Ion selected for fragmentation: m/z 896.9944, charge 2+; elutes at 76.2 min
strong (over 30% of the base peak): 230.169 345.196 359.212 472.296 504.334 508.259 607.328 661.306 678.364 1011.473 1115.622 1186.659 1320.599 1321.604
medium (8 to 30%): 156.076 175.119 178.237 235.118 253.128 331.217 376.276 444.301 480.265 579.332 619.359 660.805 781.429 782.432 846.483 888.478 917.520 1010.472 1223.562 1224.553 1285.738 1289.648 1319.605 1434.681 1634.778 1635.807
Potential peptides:
  [+229.1629]-DYVAPTANLDQK[+229.1629] (0.99)
PTMs: a TMT 6/10/11-plex tag on the N-terminus and a TMT 6/10/11-plex tag on K12; Mass error: -1.7 ppm; Bonds covered: 9 of 11; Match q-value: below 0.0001; From protein: Staphylococcal nuclease domain-containing protein (SND1, A0ABI7WSD9); Position in protein: 328-339; Taxon: Felis catus; Measured neutral mass: 1791.974 Da
Interpreted peaks: 230.169 (tag ion), 345.196 (b(1)), 376.276 (y(1)), 480.265 (a(2)), 504.334 (y(2)), 508.259 (b(2)), 579.332 (a(3)), 607.328 (b(3)), 619.359 (y(3)), 678.364 (b(4)), 846.483 (y(5)), 888.478 (precursor-NH3(2+)), 917.520 (y(6)), 1115.622 (y(8)), 1186.659 (y(9)), 1285.738 (y(10)), 1289.648 (b(10))

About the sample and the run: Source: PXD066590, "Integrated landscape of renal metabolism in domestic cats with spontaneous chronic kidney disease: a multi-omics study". Species sampled: Felis catus. Recorded for this sample: material: kidney cortex. The sample was digested using trypsin. The peptides were measured on Orbitrap Fusion Lumos.